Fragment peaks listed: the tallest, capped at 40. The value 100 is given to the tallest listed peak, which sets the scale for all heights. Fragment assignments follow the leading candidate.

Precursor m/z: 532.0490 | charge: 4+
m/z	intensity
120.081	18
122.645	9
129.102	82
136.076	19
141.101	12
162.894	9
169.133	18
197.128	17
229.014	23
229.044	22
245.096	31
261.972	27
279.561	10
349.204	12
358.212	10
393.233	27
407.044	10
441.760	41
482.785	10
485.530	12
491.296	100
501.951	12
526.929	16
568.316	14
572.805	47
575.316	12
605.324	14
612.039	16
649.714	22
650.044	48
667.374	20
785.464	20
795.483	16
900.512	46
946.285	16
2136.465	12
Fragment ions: {"349.204": "b(6)-NH3^2", "393.233": "b(7)^2", "441.760": "b(8)^2", "482.785": "b(9)-NH3^2", "491.296": "b(9)^2", "572.805": "y(10)^2", "667.374": "int(PDLKNV)", "785.464": "b(7)", "900.512": "y(8)"}
Plausible peptides:
1. KSRLQTAPVPM[Oxidation]PDLKNVKS, 0.60

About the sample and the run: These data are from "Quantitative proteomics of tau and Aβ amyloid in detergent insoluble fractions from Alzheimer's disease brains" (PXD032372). Sample: Homo sapiens. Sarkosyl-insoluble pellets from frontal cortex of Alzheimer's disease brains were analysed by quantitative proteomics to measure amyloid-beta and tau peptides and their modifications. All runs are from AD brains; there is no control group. The sample: material: frontal cortex; clinical group: Alzheimer's disease. The enzyme used for digestion was Lys-N. The instrument was Orbitrap Eclipse, and the fragmentation method was HCD.